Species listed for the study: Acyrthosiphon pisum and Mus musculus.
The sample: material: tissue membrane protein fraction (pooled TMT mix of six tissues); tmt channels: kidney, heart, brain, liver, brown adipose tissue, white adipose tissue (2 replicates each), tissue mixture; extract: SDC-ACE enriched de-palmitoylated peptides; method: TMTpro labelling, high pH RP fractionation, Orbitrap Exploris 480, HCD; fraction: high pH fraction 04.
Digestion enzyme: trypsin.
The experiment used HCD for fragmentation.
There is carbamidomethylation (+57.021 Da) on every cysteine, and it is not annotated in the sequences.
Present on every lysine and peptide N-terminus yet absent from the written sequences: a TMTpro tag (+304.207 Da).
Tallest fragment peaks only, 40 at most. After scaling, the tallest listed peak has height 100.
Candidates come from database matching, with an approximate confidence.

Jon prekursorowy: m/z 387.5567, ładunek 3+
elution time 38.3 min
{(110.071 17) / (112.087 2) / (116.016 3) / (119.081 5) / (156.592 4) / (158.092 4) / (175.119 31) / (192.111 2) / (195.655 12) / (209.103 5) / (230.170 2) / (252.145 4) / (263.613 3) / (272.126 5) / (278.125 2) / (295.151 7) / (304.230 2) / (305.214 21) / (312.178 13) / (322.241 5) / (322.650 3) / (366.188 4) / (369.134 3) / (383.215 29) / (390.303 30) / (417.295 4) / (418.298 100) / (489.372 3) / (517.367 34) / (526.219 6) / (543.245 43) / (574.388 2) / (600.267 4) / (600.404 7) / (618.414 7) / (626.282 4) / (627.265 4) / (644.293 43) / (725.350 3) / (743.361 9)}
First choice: IVTCAHR (99%)
Mass error: +2.3 ppm; Matched intensity: 91%; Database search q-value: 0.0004; Source protein: Integrin alpha-7 (Itga7, Q61738); Position in protein: 137-143; Organism: Mus musculus; Measured neutral mass: 1159.648 Da
Matched peaks: 110.071 Imm-H | 112.087 Imm-R-17 | 156.592 y2^2 | 158.092 y1-17 | 175.119 y1 | 192.111 y3^2 | 209.103 int AH | 263.613 y4-17^2 | 272.126 y4^2 | 295.151 y2-17 | 305.214 intact tag | 312.178 y2 | 322.650 y5^2 | 366.188 y3-17 | 369.134 int CAH | 383.215 y3 | 390.303 a1 | 418.298 b1 | 489.372 a2 | 517.367 b2 | 526.219 y4-17 | 543.245 y4 | 600.404 b3-18 | 618.414 b3 | 626.282 y5-18 | 627.265 y5-17 | 644.293 y5 | 725.350 y6-18 | 743.361 y6